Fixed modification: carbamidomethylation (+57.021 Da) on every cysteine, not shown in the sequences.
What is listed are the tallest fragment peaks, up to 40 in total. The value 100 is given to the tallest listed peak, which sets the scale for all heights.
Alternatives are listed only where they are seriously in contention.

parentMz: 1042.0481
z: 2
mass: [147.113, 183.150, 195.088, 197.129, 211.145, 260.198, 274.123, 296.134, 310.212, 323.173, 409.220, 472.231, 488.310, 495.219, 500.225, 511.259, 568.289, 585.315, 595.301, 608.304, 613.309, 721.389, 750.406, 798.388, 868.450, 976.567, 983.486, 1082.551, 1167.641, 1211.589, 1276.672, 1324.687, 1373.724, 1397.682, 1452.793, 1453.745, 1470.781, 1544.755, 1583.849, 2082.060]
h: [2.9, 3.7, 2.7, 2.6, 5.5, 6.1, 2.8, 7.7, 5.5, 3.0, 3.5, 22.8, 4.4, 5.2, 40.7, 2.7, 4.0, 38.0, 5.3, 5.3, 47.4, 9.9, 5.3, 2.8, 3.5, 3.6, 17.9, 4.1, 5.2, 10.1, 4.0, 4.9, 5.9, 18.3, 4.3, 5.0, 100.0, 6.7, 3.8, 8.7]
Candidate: GFTGHIPPNADLIFDVELK
Assignment confidence: 99%
Error: +1.5 ppm; Explained intensity: 75%; Backbone bonds with an ion: 9 of 18
Ions assigned: y1+ (147.113) | y2+ (260.198) | y4+ (488.310) | y6+ (750.406) | y8+ (976.567) | y11+ (1276.672) | y12+ (1373.724) | y13+ (1470.781) | y14+ (1583.849) | b5+ (500.225) | b6+ (613.309) | b15++ (798.388) | y5-H2O+ (585.315) | y13-H2O+ (1452.793) | y13-NH3+ (1453.745) | b6-H2O+ (595.301) | a5+ (472.231) | int(IP-CO) (183.150) | int(GH) (195.088) | int(IP) (211.145) | int(TGH) (296.134) | int(TGHI) (409.220) | int(PPNAD) (495.219) | int(PPNADL) (608.304)

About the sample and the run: Taxonomy: Verticillium dahliae JR2. Mycelium grown 72 h in potato dextrose medium; lysate GFP-Trap pull-down, glycine elution, chloroform-methanol precipitation, RapiGest, trypsin digestion, StageTip cleanup; nanoLC on PepMap C18 50 cm column, Q Exactive HF, HCD, label-free quantification. Conditions of this sample: strain: JR2; material: mycelium; medium: potato dextrose medium; time: 72 h growth; extract: GFP-Trap affinity pull-down. For digestion, trypsin was used. The spectra were recorded on Q Exactive HF. These are deconvoluted peaks, so an ion of higher charge, the precursor included, can appear at its 1+ m/z.